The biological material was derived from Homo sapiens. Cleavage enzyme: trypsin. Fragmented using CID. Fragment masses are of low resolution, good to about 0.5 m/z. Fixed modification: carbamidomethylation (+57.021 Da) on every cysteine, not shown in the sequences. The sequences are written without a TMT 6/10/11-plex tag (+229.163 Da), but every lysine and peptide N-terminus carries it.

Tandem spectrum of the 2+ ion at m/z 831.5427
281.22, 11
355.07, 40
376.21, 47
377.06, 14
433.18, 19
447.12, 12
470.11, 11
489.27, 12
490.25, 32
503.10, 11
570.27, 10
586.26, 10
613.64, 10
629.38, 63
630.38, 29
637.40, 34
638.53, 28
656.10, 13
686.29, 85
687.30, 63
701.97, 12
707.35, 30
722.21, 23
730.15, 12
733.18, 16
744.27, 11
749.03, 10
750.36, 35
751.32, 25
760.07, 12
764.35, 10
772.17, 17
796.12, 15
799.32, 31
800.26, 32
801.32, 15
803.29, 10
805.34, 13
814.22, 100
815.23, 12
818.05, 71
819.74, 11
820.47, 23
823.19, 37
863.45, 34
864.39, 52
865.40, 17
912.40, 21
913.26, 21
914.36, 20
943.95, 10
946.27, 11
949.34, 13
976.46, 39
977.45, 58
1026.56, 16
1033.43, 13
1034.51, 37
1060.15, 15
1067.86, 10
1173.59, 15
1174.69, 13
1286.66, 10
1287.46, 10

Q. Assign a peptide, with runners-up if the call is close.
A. FLFILLGPVGK
Conf.: secure, 99%

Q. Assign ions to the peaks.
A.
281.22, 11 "?"
355.07, 40 "?"
376.21, 47 "y1"
377.06, 14 "?"
433.18, 19 "y2"
447.12, 12 "?"
470.11, 11 "?"
489.27, 12 "?"
490.25, 32 "b2"
503.10, 11 "?"
570.27, 10 "?"
586.26, 10 "?"
613.64, 10 "?"
629.38, 63 "y4"
630.38, 29 "y4 isotope"
637.40, 34 "b3"
638.53, 28 "?"
656.10, 13 "?"
686.29, 85 "y5"
687.30, 63 "?"
701.97, 12 "?"
707.35, 30 "?"
722.21, 23 "?"
730.15, 12 "?"
733.18, 16 "?"
744.27, 11 "?"
749.03, 10 "?"
750.36, 35 "b4"
751.32, 25 "?"
760.07, 12 "?"
764.35, 10 "?"
772.17, 17 "?"
796.12, 15 "?"
799.32, 31 "y6"
800.26, 32 "?"
801.32, 15 "?"
803.29, 10 "?"
805.34, 13 "?"
814.22, 100 "?"
815.23, 12 "?"
818.05, 71 "?"
819.74, 11 "?"
820.47, 23 "?"
823.19, 37 "?"
863.45, 34 "b5"
864.39, 52 "?"
865.40, 17 "?"
912.40, 21 "y7"
913.26, 21 "?"
914.36, 20 "?"
943.95, 10 "?"
946.27, 11 "?"
949.34, 13 "?"
976.46, 39 "b6"
977.45, 58 "?"
1026.56, 16 "?"
1033.43, 13 "b7"
1034.51, 37 "?"
1060.15, 15 "?"
1067.86, 10 "?"
1173.59, 15 "?"
1174.69, 13 "?"
1286.66, 10 "b10"
1287.46, 10 "b10 isotope"

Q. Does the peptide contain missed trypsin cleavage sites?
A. The peptide contains none.

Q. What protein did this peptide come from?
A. Electroneutral sodium bicarbonate exchanger 1 (SLC4A8, Q2Y0W8), residues 339 to 349.

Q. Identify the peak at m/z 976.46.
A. Ion b6 is the peak at m/z 976.46: the first 6 residues (FLFILL), charge 1+.